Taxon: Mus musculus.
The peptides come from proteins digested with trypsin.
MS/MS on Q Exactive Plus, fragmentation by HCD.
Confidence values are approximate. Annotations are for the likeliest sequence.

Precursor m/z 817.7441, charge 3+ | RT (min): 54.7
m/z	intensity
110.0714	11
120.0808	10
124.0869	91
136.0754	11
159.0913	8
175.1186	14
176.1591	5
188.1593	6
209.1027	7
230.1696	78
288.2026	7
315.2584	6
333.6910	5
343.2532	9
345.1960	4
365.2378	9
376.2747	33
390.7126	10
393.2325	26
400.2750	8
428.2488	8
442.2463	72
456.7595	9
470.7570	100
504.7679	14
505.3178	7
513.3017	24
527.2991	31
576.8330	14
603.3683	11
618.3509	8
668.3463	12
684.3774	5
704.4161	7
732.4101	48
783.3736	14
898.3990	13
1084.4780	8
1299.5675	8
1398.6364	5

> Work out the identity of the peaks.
{"y1": 376.2747, "y2": 505.3178, "y3": 668.3463, "y4": 783.3736, "y5": 898.3990, "y6": 1084.4780, "y8": 1299.5675, "b1": 393.2325, "b3": 603.3683, "b4": 732.4101, "b8^2": 576.8330, "b10^2": 684.3774, "b9-18^2": 618.3509, "a1": 365.2378, "a4": 704.4161, "imm. H": 110.0714, "imm. Y": 136.0754, "imm. W": 159.0913, "intact tag": 230.1696}

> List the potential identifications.
1) (+229.16)-YPIEHGIITNWDDM(+31.99)EK(+229.16) | 0.90